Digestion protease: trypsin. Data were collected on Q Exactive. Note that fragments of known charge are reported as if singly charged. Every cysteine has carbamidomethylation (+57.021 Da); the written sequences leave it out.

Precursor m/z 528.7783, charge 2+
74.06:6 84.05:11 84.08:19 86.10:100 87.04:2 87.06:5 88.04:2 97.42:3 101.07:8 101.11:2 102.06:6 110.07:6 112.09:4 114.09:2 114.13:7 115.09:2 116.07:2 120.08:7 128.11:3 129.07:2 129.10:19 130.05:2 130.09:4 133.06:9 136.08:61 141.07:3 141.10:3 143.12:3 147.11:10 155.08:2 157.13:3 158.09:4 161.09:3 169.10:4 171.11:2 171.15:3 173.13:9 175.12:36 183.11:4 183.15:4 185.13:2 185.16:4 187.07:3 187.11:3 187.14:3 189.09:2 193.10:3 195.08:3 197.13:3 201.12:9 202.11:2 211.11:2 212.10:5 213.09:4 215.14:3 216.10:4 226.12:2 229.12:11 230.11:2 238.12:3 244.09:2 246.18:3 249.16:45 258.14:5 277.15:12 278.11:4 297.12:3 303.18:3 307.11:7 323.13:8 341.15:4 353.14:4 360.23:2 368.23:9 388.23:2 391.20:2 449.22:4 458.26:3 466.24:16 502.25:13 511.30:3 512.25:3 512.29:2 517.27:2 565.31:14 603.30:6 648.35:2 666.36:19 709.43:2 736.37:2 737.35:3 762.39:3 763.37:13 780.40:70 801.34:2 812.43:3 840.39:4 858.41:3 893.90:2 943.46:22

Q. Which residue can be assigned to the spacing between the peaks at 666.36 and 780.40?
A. With a residue mass of 114.04, asparagine (N) matches the gap of 114.04.

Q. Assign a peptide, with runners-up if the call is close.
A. IYNTVYQR
Estimated probability: 0.99

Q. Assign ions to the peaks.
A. imm T (74.06) | imm Q-NH3 (84.05) | imm L/I (86.10) | imm N (87.06) | imm Q (101.07) | imm R-NH3 (112.09) | imm Y (136.08) | y1-NH3 (158.09) | TV-CO internal (173.13) | y1 (175.12) | TV-H2O internal (183.11) | TV internal (201.12) | NT internal (216.10) | a2 (249.16) | b2 (277.15) | YN internal (278.11) | y2 (303.18) | b3 (391.20) | y3-NH3 (449.22) | y3 (466.24) | y4 (565.31) | y5-H2O (648.35) | y5 (666.36) | b6-H2O (736.37) | b6-NH3 (737.35) | y6-H2O (762.39) | y6-NH3 (763.37) | y6 (780.40) | y7 (943.46)

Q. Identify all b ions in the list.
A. b2 and b3.

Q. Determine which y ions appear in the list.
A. y1, y2, y3, y4, y5, y6 and y7.